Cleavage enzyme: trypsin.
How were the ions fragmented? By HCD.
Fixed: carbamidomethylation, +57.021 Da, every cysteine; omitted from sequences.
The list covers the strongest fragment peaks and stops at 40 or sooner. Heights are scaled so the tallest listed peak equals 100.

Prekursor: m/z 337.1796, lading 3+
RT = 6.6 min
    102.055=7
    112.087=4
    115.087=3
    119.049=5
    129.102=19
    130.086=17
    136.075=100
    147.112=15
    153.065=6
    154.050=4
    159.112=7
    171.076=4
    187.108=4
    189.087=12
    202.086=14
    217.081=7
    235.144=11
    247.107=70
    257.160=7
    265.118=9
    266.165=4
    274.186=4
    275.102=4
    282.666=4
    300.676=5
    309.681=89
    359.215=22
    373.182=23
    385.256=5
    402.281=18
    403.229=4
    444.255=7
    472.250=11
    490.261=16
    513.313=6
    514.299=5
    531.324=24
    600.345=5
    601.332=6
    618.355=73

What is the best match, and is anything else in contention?
* EYVSERVK, 0.90

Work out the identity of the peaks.
a(1) 102.06
R-NH3 immonium 112.09
y(1)-H2O 129.10
y(1)-NH3 130.09
Y immonium 136.08
y(1) 147.11
int VS-CO 159.11
int VS 187.11
int SE-CO 189.09
int SE 217.08
y(4)-H2O(2+) 257.16
a(2) 265.12
y(4)(2+) 266.17
b(2)-H2O 275.10
y(5)-H2O(2+) 300.68
y(5)(2+) 309.68
y(6)(2+) 359.22
int SER 373.18
y(3)-NH3 385.26
y(3) 402.28
int VSER 472.25
y(4)-H2O 513.31
y(4)-NH3 514.30
y(4) 531.32
y(5)-H2O 600.35
y(5)-NH3 601.33
y(5) 618.36

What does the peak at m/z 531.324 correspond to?
The ion at m/z 531.324 is y(4), corresponding to the last 4 residues (ERVK), charge 1+.

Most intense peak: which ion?
The peak at m/z 136.075 is Y immonium: the immonium ion of tyrosine.

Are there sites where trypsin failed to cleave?
1 found, after R6.